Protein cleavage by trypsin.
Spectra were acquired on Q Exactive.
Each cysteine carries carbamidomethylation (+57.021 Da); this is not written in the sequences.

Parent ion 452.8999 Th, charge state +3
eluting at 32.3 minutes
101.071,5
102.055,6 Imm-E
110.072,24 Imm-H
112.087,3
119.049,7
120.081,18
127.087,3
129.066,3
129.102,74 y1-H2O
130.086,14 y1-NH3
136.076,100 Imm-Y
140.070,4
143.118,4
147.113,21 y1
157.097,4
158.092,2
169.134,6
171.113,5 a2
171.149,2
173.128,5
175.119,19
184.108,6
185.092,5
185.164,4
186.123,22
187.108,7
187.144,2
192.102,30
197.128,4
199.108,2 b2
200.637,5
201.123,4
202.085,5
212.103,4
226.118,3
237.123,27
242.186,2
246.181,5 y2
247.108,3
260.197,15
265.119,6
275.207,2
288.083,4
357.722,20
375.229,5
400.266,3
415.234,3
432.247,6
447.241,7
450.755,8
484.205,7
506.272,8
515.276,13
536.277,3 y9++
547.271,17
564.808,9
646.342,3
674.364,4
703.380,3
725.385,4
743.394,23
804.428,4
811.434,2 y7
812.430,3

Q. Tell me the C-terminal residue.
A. Residue: lysine (K).

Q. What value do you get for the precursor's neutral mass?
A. The calculation (m/z − 1.00728) × 3 returns 1355.678 Da.

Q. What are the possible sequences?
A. TPSPYHAVEEVK - 99%

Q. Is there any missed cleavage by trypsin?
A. Missed cleavages: none.

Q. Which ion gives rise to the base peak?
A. The ion Imm-Y gives the peak at m/z 136.076; it corresponds to the immonium ion of tyrosine.

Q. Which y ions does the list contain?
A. y1, y2, y7 and y9.

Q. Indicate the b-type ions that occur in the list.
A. b2.